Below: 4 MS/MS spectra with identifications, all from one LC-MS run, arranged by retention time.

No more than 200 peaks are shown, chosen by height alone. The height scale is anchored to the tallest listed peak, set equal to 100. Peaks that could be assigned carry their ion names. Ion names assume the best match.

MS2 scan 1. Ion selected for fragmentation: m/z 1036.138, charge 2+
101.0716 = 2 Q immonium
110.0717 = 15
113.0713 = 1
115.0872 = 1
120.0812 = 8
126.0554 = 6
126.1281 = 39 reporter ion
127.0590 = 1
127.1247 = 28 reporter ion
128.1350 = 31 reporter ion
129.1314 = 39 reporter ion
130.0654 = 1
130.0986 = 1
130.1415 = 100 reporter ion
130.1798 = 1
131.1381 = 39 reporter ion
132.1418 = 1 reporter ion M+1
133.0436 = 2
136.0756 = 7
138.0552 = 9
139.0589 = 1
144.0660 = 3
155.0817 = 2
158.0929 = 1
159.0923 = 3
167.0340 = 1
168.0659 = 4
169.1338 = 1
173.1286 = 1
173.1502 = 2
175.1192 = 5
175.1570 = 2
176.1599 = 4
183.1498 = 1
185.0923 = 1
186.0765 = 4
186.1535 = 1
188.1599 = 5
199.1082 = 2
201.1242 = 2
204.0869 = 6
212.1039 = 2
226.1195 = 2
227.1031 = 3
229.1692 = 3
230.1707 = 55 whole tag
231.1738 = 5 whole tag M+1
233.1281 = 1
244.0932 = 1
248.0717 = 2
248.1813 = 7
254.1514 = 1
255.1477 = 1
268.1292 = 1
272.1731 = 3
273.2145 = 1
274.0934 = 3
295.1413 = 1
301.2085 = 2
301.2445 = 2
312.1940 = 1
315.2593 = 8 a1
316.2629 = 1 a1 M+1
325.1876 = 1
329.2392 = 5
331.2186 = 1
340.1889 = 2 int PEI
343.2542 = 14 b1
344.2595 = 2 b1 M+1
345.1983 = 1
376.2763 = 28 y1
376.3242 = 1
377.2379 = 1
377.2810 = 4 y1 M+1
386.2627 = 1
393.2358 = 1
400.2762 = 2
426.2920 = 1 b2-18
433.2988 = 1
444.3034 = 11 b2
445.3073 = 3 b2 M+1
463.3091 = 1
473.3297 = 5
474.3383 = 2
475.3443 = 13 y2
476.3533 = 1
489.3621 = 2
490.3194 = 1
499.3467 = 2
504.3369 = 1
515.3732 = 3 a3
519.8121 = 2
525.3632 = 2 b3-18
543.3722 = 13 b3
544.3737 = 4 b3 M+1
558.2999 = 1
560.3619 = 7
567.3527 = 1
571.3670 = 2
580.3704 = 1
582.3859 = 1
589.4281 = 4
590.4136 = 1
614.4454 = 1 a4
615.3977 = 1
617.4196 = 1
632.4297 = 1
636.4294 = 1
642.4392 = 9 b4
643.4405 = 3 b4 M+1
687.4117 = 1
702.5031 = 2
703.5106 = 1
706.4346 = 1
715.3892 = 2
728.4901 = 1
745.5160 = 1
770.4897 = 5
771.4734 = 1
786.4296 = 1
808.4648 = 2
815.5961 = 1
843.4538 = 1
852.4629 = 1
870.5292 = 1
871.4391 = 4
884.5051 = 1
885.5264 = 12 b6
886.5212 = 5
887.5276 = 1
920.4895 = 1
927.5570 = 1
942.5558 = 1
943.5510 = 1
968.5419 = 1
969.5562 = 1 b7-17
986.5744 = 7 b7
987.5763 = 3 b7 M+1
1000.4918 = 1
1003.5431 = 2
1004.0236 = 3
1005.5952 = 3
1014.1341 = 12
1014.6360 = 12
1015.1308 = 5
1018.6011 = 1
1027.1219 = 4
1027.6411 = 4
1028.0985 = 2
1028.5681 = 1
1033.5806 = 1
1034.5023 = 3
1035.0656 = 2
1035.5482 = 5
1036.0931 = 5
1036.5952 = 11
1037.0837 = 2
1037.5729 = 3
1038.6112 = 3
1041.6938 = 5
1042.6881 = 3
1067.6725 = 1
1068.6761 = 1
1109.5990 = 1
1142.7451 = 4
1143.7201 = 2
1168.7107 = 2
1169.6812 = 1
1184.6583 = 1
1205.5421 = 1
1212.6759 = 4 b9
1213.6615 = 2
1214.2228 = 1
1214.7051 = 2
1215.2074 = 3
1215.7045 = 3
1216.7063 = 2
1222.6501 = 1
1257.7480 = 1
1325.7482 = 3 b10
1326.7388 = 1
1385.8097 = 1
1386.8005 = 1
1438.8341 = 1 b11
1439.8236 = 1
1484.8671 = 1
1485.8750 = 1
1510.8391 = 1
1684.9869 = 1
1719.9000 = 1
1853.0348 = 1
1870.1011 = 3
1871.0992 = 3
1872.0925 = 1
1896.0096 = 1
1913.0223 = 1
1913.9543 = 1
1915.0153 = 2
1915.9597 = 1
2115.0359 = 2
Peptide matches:
#1 [+229.1629]-ITVVQDTPEILRVK[+229.1629] at M+2 | probable, 90%
Calculated mass: 2068.2662 Da
Share of listed intensity explained: 57%
Backbone bonds with an ion: 11 of 13
Protein match: Nebulin (NEB, P20929)
Neutral mass: 2070.261 Da (M+2 peak)

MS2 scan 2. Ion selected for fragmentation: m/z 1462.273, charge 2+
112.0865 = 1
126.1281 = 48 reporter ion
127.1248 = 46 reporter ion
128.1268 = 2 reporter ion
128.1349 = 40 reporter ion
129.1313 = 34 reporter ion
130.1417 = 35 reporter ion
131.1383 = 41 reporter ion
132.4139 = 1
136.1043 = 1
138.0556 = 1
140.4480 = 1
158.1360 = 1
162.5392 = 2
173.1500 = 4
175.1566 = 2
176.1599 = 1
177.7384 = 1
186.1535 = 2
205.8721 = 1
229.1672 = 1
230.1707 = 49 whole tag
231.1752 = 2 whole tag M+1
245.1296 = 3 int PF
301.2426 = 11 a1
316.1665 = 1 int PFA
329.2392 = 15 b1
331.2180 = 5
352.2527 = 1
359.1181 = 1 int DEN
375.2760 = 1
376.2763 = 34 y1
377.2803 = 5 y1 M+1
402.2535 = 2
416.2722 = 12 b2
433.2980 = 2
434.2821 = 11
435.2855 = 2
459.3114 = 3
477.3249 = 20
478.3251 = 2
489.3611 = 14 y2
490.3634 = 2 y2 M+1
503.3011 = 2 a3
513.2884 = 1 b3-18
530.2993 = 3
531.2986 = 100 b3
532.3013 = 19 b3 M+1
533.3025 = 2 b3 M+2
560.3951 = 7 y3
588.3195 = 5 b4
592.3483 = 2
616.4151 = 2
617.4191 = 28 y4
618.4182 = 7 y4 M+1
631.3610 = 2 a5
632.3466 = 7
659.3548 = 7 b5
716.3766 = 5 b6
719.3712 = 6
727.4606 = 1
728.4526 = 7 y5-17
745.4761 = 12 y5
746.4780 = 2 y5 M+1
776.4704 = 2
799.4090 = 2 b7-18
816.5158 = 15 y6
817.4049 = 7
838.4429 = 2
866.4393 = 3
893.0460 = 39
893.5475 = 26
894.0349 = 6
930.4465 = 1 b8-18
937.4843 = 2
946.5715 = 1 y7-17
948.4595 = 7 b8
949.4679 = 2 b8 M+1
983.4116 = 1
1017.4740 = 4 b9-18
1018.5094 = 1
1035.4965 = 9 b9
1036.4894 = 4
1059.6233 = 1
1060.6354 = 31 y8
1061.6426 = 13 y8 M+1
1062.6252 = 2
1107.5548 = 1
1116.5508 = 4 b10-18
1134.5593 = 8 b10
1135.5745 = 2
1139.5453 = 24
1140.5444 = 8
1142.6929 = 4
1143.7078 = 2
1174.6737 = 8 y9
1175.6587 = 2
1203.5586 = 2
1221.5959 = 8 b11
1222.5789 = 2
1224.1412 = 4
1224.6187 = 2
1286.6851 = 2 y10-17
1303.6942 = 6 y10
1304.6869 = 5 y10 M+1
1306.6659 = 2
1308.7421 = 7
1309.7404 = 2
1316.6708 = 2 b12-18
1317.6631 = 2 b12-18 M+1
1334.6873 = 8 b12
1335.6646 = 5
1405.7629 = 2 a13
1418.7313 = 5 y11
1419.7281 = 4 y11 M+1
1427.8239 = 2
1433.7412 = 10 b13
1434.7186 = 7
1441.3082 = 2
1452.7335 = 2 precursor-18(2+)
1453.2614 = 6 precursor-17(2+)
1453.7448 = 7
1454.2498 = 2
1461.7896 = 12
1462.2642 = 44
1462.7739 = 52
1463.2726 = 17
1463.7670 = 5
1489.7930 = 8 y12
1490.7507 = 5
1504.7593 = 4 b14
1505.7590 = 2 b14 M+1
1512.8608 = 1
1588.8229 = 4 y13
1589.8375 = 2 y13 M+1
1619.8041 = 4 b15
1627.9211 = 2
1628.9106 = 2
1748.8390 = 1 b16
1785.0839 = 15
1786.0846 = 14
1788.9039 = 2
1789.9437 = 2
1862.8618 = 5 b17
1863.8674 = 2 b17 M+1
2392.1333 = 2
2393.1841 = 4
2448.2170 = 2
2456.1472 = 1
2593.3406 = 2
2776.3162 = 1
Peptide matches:
#1 [+229.1629]-VSN[+0.9840]GAGTMSVSLVADENPFAQGALK[+229.1629] at M+1 | probable, 90%
Calculated mass: 2921.5210 Da
Share of listed intensity explained: 64%
Backbone bonds with an ion: 22 of 24
Protein match: Gelsolin (GSN, P06396)
Neutral mass: 2922.531 Da (M+1 peak)

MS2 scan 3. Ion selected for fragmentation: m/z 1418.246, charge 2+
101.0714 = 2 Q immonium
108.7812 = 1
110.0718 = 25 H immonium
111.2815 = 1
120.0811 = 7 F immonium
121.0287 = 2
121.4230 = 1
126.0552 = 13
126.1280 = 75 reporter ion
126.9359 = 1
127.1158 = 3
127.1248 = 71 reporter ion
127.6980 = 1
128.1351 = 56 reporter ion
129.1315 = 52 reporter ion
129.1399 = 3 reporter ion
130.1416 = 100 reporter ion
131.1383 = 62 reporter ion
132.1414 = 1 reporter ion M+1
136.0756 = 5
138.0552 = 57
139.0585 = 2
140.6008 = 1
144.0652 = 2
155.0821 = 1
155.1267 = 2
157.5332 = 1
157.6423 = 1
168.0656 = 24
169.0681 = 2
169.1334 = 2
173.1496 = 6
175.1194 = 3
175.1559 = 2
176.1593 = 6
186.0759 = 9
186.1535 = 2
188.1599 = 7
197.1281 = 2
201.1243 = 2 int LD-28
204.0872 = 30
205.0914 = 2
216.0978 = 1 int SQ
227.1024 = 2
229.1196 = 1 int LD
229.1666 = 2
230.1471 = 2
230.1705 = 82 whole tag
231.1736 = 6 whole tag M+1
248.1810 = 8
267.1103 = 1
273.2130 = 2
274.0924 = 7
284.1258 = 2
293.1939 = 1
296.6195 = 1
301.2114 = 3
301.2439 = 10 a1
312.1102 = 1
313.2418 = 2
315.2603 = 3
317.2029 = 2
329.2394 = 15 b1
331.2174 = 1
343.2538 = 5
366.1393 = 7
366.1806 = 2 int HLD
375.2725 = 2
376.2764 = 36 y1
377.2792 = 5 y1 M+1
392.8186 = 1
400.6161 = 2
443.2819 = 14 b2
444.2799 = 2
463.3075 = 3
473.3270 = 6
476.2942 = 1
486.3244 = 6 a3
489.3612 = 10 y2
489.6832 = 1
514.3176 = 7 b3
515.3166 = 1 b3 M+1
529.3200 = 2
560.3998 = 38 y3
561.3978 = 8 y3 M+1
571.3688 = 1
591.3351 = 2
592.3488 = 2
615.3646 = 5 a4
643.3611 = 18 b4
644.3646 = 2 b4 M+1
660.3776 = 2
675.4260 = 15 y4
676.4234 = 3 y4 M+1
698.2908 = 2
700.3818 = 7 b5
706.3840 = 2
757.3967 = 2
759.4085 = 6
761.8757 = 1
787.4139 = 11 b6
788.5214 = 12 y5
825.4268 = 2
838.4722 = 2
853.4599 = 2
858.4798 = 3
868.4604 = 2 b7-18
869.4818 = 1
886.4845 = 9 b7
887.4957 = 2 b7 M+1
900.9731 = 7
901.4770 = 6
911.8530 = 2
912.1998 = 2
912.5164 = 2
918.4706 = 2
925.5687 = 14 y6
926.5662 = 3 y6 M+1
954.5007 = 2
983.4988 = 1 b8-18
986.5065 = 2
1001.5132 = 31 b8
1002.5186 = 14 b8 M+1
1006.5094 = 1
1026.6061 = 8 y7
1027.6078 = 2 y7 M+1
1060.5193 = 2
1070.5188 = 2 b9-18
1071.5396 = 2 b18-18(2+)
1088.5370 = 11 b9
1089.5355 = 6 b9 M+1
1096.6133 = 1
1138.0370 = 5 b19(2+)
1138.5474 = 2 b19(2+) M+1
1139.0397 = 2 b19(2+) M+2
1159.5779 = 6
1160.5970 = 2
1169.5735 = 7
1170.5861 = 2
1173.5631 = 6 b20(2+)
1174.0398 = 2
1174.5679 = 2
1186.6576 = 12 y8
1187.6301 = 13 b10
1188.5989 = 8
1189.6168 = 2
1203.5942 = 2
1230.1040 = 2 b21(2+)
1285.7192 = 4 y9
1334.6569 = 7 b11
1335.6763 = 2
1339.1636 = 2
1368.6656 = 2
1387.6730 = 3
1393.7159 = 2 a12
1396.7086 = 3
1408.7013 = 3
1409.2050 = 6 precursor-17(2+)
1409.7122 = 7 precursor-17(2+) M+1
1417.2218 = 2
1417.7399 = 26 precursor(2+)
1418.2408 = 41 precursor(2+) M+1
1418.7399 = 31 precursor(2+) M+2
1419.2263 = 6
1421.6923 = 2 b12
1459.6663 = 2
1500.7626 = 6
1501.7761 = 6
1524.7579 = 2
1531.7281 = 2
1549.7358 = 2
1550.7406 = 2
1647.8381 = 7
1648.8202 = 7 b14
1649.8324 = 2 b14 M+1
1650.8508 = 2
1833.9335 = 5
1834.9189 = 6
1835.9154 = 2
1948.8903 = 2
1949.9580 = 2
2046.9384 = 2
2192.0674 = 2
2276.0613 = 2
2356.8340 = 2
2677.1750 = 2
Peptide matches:
#1 [+229.1629]-VNAEGSVDSVFSQVC[+57.0215]THLDALK[+229.1629] at M+1 | secure, 98%
Calculated mass: 2833.4686 Da
Share of listed intensity explained: 71%
Backbone bonds with an ion: 21 of 21
Protein match: Adenylate kinase isoenzyme 1 (AK1, P00568)
Neutral mass: 2834.477 Da (M+1 peak)

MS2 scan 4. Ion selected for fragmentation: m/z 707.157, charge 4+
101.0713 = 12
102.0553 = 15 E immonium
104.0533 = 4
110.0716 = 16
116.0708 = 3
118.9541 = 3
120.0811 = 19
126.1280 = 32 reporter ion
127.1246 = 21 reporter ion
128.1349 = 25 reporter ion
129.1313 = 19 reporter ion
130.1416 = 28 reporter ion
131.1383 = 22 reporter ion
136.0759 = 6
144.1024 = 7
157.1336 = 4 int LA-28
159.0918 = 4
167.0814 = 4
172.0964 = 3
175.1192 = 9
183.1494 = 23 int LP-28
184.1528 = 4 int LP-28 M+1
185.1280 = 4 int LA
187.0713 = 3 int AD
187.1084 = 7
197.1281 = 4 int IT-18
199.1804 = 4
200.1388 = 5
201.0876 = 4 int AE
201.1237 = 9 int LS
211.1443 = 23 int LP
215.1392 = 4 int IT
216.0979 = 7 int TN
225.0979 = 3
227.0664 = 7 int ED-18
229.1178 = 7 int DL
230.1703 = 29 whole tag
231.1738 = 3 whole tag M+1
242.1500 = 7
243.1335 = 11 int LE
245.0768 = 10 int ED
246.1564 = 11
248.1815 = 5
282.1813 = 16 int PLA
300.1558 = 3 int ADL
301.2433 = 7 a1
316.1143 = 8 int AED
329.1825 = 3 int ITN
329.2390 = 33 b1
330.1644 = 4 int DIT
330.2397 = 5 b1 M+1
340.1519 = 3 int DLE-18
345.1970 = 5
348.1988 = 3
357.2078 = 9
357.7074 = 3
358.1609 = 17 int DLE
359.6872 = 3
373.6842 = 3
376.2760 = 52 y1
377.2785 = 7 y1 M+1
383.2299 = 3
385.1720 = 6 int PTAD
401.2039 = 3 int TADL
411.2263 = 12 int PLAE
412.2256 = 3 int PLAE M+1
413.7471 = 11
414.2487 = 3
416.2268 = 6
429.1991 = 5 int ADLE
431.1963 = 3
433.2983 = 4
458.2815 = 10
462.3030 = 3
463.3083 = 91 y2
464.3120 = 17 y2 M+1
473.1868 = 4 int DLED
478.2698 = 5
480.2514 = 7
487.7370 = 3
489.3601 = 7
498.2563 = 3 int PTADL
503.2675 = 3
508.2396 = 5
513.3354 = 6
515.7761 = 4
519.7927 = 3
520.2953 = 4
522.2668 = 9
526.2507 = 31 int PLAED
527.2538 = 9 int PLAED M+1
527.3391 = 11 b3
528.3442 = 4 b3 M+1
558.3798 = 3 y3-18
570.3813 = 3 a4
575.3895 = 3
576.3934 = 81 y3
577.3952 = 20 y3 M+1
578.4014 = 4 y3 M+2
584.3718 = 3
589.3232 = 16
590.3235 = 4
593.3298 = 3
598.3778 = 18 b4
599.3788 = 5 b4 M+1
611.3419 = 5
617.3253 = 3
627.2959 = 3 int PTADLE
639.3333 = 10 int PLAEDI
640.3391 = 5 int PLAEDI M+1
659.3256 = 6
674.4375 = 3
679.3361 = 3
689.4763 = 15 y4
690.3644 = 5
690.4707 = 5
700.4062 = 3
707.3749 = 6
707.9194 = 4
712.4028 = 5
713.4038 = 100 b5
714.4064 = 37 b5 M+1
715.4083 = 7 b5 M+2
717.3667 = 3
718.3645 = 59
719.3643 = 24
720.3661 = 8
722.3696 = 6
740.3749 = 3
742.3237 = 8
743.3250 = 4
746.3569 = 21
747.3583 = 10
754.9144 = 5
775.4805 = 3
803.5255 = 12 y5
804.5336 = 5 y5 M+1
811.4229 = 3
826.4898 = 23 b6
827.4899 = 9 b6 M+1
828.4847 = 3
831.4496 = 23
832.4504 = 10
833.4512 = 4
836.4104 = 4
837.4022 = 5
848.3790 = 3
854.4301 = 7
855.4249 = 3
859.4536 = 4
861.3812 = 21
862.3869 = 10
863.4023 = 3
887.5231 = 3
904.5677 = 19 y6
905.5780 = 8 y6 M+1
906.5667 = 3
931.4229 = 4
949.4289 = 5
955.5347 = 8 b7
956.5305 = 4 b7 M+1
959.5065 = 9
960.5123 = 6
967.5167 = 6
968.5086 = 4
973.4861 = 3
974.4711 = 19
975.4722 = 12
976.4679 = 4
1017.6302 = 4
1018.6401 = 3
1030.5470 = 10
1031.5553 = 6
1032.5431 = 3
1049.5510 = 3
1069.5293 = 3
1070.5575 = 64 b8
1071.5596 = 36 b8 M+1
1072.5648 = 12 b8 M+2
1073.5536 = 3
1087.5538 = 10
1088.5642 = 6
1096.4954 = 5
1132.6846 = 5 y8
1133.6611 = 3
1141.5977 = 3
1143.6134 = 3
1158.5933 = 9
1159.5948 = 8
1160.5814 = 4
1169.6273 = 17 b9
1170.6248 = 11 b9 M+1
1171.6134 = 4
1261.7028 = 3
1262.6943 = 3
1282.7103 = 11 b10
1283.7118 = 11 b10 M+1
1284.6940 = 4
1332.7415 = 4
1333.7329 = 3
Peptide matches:
#1 [+229.1629]-VPTADLEDVLPLAEDITNILSK[+229.1629] at M+1 | secure, 99%
Calculated mass: 2823.5887 Da
Share of listed intensity explained: 62%
Backbone bonds with an ion: 16 of 21
Protein match: Vitamin D-binding protein (GC, P02774)
Neutral mass: 2824.599 Da (M+1 peak)

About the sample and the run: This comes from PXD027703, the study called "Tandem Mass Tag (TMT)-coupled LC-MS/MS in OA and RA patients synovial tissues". Sample source (organism): Homo sapiens. Sample details: run type: fraction series; material: synovial tissue; mixed groups: rheumatoid arthritis pools and osteoarthritis pools; extract: high pH reversed-phase peptide fraction. The protease here was trypsin. The fragmentation method was HCD, and the measurements were made on Q Exactive.